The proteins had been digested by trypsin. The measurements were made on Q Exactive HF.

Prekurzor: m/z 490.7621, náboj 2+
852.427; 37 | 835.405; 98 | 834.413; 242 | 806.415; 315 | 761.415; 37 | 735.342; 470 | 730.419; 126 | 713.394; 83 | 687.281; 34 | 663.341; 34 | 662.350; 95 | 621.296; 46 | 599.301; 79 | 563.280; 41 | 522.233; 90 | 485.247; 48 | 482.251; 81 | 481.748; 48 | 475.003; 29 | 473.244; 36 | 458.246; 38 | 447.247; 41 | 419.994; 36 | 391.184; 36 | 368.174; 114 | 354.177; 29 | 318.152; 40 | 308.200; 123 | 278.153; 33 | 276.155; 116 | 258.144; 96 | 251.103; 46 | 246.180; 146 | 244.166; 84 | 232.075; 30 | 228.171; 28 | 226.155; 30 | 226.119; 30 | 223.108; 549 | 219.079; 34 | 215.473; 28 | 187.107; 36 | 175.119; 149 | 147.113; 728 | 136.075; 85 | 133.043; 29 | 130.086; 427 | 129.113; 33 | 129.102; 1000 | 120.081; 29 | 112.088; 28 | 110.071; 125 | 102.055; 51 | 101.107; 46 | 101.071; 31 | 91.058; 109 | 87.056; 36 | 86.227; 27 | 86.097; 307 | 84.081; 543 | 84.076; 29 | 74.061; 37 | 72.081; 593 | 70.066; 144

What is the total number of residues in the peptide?
8 amino acid residues.

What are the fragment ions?
72.081 → imm V
84.081 → imm K-NH3
87.056 → imm N
101.107 → imm K
112.088 → imm R-NH3
129.102 → y1-H2O
129.113 → imm R
130.086 → y1-NH3
136.075 → imm Y
147.113 → y1
223.108 → a2
228.171 → y2-H2O
246.180 → y2
251.103 → b2
308.200 → y5²⁺
368.174 → b6²⁺
447.247 → y7²⁺
482.251 → p-NH3²⁺
485.247 → internal DRVN
522.233 → b4
621.296 → b5
713.394 → y6-NH3
730.419 → y6
735.342 → b6
806.415 → a7
834.413 → b7

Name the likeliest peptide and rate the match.
SYDRVNVK
Estimated probability: 99%

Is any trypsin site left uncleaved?
Cleavage did not occur after R4; the total is 1.

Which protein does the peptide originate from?
Eukaryotic translation initiation factor 3 subunit D (K7IM66), residues 216 to 223; the same sequence is also encoded elsewhere (other genes: 1).

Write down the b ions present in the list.
b2, b4, b5, b6 and b7.

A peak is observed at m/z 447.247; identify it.
For m/z 447.247, the assignment is y7²⁺: the last 7 residues (YDRVNVK), charge 2+.